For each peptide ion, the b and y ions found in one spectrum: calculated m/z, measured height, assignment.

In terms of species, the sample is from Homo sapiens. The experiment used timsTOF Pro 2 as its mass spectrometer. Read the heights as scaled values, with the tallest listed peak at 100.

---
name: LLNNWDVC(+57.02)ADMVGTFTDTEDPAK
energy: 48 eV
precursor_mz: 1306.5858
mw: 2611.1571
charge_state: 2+
MZ: [315.203, 430.230, 641.341, 660.320, 756.367, 775.347, 876.395, 1015.467, 1023.463, 1181.532, 1280.600, 1431.640]
RelativeIntensity: [95, 59, 90, 79, 84, 24, 100, 34, 22, 91, 95, 38]
label: ["y3", "y4", "b5", "y6", "b6", "y7", "y8", "b8", "y9", "y11", "y12", "b12"]

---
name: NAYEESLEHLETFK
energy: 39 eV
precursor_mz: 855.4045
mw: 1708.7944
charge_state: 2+
MZ: [294.181, 349.151, 395.229, 478.193, 524.271, 607.236, 637.356, 774.414, 903.457, 936.395, 1016.541, 1073.453, 1103.573, 1186.537, 1232.616, 1315.580, 1361.658, 1416.628, 1524.722]
RelativeIntensity: [63, 55, 73, 80, 80, 91, 51, 67, 13, 29, 51, 69, 41, 100, 65, 52, 71, 69, 28]
label: ["y2", "b3", "y3", "b4", "y4", "b5", "y5", "y6", "y7", "b8", "y8", "b9", "y9", "b10", "y10", "b11", "y11", "b12", "y12"]

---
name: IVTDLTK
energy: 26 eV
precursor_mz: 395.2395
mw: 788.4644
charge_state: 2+
MZ: [248.160, 361.245, 429.234, 476.271, 577.319, 676.388]
RelativeIntensity: [33, 25, 9, 21, 100, 87]
label: ["y2", "y3", "b4", "y4", "y5", "y6"]

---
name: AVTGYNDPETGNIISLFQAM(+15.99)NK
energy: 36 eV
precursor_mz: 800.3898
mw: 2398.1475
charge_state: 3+
MZ: [329.182, 377.681, 408.191, 479.228, 492.245, 606.288, 607.287, 721.315, 754.355, 839.927, 867.439, 897.441, 947.411, 954.462, 954.471, 1048.458, 1064.504, 1067.555, 1105.480, 1115.028, 1180.639, 1219.523, 1294.682, 1332.607, 1351.704]
RelativeIntensity: [23, 35, 17, 16, 22, 25, 20, 33, 80, 14, 42, 3, 18, 55, 100, 23, 26, 25, 17, 30, 8, 27, 10, 8, 16]
label: ["b4", "y6++", "y3", "y4", "b5", "b6", "y5", "b7", "y6", "y15++", "y7", "y16++", "b9", "y17++", "y8", "b10", "y19++", "y9", "b11", "y20++", "y10", "b12", "y11", "b13", "y12"]

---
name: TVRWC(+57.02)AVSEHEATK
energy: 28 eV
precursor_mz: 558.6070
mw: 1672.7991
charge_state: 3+
MZ: [319.198, 352.171, 357.224, 387.689, 401.190, 437.224, 448.240, 450.725, 543.304, 585.299, 678.312, 703.334, 713.830, 714.342, 737.349, 764.354, 774.372, 801.374, 873.440, 900.442, 971.479, 1089.515]
RelativeIntensity: [14, 21, 21, 48, 61, 30, 27, 17, 26, 64, 53, 14, 47, 54, 32, 53, 61, 100, 15, 22, 37, 17]
label: ["y3", "b5++", "b3", "b6++", "y7++", "b7++", "y4", "y8++", "b4", "y5", "b11++", "b5", "b12++", "y6", "y12++", "b13++", "b6", "y7", "b7", "y8", "y9", "b9"]

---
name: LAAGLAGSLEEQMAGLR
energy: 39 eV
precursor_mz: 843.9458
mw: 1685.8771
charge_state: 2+
MZ: [256.166, 313.187, 416.262, 426.271, 497.308, 547.302, 554.330, 641.362, 675.361, 754.446, 804.403, 883.488, 933.446, 1012.531, 1046.530, 1133.562, 1140.589, 1190.583, 1261.620, 1431.726]
RelativeIntensity: [65, 39, 39, 100, 86, 22, 10, 39, 71, 44, 39, 31, 96, 48, 43, 23, 48, 33, 55, 44]
label: ["b3", "b4", "y4", "b5", "b6", "y5", "b7", "b8", "y6", "b9", "y7", "b10", "y8", "b11", "y9", "y10", "b12", "y11", "y12", "y14"]

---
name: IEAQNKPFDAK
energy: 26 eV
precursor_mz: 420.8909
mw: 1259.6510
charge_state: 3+
MZ: [218.150, 243.134, 289.153, 314.171, 333.177, 353.200, 442.230, 474.251, 480.245, 509.769, 557.780, 574.291, 577.298, 684.367, 705.393, 819.436, 947.495, 1018.532, 1043.516]
RelativeIntensity: [6, 7, 8, 9, 13, 2, 6, 13, 12, 21, 4, 48, 100, 6, 26, 20, 11, 2, 3]
label: ["y2", "b2", "y5++", "b3", "y3", "y6++", "b4", "y8++", "y4", "y9++", "b10++", "y10++", "y5", "b6", "y6", "y7", "y8", "y9", "b9"]

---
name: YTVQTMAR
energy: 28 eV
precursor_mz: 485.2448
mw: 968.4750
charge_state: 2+
MZ: [265.118, 377.197, 478.244, 606.303, 705.371, 806.419]
RelativeIntensity: [29, 20, 30, 94, 100, 70]
label: ["b2", "y3", "y4", "y5", "y6", "y7"]

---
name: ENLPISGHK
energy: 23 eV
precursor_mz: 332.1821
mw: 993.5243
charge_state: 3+
MZ: [244.093, 319.685, 341.193, 357.177, 376.227, 428.225, 541.309, 638.362, 751.446]
RelativeIntensity: [50, 78, 75, 66, 86, 100, 67, 64, 13]
label: ["b2", "y6++", "y3", "b3", "y7++", "y4", "y5", "y6", "y7"]